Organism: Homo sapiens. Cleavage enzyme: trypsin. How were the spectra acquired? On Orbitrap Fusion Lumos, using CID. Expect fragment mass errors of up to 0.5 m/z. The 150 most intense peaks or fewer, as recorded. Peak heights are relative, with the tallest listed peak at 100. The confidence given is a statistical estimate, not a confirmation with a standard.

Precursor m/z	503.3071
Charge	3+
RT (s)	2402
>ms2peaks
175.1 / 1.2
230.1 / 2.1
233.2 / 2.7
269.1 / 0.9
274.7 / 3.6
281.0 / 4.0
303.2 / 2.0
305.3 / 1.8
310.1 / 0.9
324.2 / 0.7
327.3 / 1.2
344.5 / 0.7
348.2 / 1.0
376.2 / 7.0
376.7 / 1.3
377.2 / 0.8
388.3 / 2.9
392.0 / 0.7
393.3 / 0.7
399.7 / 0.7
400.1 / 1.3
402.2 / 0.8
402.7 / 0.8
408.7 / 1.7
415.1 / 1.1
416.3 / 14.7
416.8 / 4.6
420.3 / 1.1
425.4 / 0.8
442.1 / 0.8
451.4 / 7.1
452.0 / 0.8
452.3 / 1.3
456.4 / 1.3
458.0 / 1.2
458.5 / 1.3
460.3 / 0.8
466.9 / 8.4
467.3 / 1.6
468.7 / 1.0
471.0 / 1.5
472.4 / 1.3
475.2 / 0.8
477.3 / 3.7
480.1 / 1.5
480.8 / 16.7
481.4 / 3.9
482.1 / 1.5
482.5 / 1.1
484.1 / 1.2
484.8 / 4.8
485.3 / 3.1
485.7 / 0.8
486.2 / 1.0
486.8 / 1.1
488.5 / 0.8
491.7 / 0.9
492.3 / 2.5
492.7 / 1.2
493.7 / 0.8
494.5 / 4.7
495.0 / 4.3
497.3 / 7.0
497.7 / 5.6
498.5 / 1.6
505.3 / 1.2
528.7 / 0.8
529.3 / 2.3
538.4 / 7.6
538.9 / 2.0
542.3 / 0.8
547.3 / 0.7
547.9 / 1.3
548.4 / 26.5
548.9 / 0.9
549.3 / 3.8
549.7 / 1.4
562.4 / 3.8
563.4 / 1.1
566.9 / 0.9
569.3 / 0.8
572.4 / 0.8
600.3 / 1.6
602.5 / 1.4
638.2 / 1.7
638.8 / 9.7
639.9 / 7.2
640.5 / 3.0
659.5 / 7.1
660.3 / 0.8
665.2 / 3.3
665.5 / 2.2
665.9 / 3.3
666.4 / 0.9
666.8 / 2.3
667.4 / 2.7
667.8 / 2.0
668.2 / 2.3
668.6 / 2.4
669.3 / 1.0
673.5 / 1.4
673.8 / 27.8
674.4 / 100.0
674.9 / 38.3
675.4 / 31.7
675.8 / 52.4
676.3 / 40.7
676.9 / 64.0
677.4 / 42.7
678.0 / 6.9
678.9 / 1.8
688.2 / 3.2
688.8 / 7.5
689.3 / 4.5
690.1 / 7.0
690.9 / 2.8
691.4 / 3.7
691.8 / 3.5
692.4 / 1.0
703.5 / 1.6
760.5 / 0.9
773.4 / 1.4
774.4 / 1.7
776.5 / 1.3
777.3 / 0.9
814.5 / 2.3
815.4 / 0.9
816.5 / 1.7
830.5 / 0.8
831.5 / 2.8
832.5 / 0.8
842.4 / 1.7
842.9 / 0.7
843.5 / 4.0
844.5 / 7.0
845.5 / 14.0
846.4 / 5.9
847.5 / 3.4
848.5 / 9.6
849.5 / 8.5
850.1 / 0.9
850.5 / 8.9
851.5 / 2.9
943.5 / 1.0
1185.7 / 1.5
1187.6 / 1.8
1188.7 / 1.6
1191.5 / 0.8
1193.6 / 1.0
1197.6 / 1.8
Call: [TMTpro]-AEGIREPK[TMTpro]
Probability correct: 0.99
Other contenders: none found
Modifications: a TMTpro tag on the N-terminus and a TMTpro tag on K8
Molecular formula: C54[13C]14H116N14[15N]4O19
Calculated monoisotopic mass: 1506.9015 Da
Mass error: -1.4 ppm
Matched intensity: 17%
Bonds covered: 5 of 7
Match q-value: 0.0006
Taxon: Homo sapiens
Observed mass: 1506.899 Da
Order not shown by the fragments: E2-G3, I4-R5
Marked peaks: 274.7 = y2++; 376.2 = b1; 416.3 = b5++; 451.4 = y1; 477.3 = a2; 480.8 = b6++; 529.3 = b7++; 548.4 = y2; 562.4 = b3; 563.4 = b3 isotope; 659.5 = y3-H2O; 660.3 = y3-H2O isotope; 677.4 = y3; 831.5 = b5; 832.5 = b5 isotope